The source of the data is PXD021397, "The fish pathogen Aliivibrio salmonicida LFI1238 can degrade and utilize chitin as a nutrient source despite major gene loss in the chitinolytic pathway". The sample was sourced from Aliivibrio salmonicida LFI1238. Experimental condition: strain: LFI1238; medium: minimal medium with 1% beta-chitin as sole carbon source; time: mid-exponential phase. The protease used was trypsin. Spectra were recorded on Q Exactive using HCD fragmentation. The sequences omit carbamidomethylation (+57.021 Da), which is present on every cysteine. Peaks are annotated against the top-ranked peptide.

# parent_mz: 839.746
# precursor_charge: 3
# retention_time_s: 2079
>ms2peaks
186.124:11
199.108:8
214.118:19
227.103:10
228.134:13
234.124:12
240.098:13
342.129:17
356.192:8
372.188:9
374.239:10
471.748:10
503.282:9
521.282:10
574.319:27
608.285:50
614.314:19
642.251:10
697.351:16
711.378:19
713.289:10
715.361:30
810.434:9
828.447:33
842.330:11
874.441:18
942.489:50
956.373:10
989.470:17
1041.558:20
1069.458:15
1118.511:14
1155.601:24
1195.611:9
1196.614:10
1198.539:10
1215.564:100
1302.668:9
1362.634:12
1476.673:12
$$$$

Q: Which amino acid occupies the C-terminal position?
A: Lysine, i.e. K.

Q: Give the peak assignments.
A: y3 = 374.239, y4 = 503.282, y5 = 574.319, y6 = 711.378, y6 2+ = 356.192, y7 = 874.441, y8 = 989.470, y9 = 1118.511, y10 = 1215.564, y10 2+ = 608.285, y11 = 1362.634, y12 = 1476.673, b4 = 372.188, b6 = 614.314, b7 = 715.361, b8 = 828.447, b9 = 942.489, b9 2+ = 471.748, b10 = 1041.558, b10 2+ = 521.282, b11 = 1155.601, b12 = 1302.668, y10-NH3 = 1198.539, b7-H2O = 697.351, b8-H2O = 810.434, internal NV-CO = 186.124, internal PE-CO = 199.108, internal NV = 214.118, internal PE = 227.103, internal IN = 228.134, internal PED = 342.129, internal PEDYH = 642.251, internal PEDYHA = 713.289

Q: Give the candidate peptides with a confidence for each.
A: KAGDELTINVNFPEDYHAENLK
Match probability: 99%